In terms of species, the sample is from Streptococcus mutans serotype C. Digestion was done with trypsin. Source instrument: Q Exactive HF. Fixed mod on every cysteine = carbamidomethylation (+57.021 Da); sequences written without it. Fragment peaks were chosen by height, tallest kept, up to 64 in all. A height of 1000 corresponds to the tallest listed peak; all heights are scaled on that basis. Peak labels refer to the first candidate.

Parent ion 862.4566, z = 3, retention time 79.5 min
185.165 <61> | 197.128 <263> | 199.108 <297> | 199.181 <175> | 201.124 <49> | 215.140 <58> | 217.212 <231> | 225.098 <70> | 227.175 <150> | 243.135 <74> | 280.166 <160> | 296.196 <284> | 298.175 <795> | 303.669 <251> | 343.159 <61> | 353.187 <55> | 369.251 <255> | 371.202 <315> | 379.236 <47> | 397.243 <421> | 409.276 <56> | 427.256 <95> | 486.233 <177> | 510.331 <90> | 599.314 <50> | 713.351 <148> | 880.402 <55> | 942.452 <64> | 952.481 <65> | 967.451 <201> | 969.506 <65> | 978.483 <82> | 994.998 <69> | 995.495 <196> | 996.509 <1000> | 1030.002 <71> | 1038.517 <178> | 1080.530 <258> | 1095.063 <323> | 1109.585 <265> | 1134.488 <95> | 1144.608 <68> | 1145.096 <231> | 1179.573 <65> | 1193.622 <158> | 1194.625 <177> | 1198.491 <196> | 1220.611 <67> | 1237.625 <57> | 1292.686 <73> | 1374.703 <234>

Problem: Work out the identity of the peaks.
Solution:
mz,ion
197.128,internal PV
199.108,b2+
201.124,internal LS
215.140,internal LE-CO
225.098,internal HS
243.135,internal LE
280.166,b3-H2O+
296.196,internal PVV
298.175,b3+
343.159,internal NID
353.187,y3-H2O+
369.251,a4+
371.202,y3+
379.236,b4-H2O+
397.243,b4+
409.276,internal PVVL
486.233,y4+
510.331,b5+
599.314,y5+
713.351,y6+
969.506,b10+
978.483,y9-H2O+
994.998,y18++
996.509,y9+
1030.002,y19-NH3++
1038.517,y19++
1095.063,y20++
1109.585,y10+
1144.608,y21++
1193.622,b12-H2O+
1194.625,b12-H2O+ M+1
1220.611,y11-NH3+
1374.703,y12+

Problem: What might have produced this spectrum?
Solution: TPVVLSGTVDLEHQLPSVNIDHSK
Estimated probability: 99%

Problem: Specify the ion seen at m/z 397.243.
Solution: mz=397.243; ion=b4+; description=the first 4 residues (TPVV), charge 1+

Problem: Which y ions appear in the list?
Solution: y3, y4, y5, y6, y9, y10, y12, y18, y19, y20 and y21.

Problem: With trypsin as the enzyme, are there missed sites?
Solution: Count: 0.